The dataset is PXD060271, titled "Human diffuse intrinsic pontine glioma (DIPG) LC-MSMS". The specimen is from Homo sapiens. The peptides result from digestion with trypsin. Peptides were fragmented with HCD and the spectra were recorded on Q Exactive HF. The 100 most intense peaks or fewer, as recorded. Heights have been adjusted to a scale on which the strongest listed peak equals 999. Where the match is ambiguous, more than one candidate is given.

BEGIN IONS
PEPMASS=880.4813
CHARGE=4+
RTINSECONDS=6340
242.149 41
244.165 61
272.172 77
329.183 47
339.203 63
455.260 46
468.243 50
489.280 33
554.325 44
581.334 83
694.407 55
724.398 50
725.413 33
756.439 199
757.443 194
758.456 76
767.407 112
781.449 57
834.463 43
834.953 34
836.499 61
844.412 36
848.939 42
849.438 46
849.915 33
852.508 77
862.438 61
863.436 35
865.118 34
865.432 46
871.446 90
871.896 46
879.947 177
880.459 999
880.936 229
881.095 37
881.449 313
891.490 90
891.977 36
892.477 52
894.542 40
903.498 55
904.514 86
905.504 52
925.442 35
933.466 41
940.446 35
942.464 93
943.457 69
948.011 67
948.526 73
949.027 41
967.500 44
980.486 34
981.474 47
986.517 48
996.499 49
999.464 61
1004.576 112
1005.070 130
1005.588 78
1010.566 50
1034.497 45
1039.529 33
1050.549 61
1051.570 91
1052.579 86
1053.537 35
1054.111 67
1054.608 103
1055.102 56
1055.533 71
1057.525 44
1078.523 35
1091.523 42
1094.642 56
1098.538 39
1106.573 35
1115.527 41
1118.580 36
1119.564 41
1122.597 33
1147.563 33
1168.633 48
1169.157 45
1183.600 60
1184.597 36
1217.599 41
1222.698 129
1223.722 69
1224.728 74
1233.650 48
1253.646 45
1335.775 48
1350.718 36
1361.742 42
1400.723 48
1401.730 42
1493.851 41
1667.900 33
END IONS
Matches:
1. AVGNIVTGDDIQTQVILNC(pam)SALQSLLHLLSSPK - 99%
Elemental formula: C153H260N42O50S
Theoretical neutral mass: 3517.8814 Da
Precursor error: +4.2 ppm
Explained intensity: 22%
Protein: Importin subunit alpha-5 (KPNA1, P52294)
Location: 319-351
Taxon: Homo sapiens
Precursor neutral mass: 3517.896 Da
Residues whose order the peaks leave open: A1-I5, T7-D10, T13-Q14, S20-A21, S24-L25, H27-S31, P32-K33
Fragment assignments: y18^2+i 1005.070, y11 1222.698, y18^2 1004.576, y19^2+i 1054.608, b10 942.464, y16^2 891.490, b11 1055.533, y19^2 1054.111, y17^2 948.011, y2 244.165, b12 1183.600, y7 781.449, y19^2+2i 1055.102, y10 1094.642, y12 1335.775, y21^2 1168.633, internal-TQV 329.183, b5 455.260, b6 554.325, y15^2 834.463, y14 1493.851, y8 894.542, b12+i 1184.597, b10-NH3 925.442, y15 1667.900